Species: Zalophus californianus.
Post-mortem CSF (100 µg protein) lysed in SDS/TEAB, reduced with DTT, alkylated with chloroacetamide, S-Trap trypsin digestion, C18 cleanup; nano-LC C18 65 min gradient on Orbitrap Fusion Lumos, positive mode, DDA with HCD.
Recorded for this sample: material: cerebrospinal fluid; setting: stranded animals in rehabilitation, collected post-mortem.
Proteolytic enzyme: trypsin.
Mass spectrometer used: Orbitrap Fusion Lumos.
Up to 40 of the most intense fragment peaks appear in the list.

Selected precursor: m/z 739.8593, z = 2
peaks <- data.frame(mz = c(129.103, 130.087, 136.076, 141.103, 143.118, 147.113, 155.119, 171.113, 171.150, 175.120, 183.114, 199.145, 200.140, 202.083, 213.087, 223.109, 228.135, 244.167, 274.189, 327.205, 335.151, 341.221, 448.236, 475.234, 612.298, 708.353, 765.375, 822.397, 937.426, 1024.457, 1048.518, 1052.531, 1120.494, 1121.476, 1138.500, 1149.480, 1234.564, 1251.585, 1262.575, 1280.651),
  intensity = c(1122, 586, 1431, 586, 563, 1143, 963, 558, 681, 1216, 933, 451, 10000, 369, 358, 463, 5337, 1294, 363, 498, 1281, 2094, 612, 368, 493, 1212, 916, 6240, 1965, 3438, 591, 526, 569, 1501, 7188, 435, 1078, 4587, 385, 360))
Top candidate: NIINSDGGPYIC[Carbamidomethyl]R (0.99)
Mods: carbamidomethylation on C12; Formula: C62H99N19O21S; Theoretical neutral mass: 1477.6984 Da; Bond coverage: 10 of 12; Order taken from the database: N1-I2, P9-Y10
Labelled peaks:
136.076: Imm-Y
175.120: y1
200.140: a2
202.083: int NS
228.135: b2
335.151: y2
341.221: b3
448.236: y3
708.353: y5
765.375: y6
822.397: y7
937.426: y8
1024.457: y9
1120.494: y10-H2O
1121.476: y10-NH3
1138.500: y10
1234.564: y11-NH3
1251.585: y11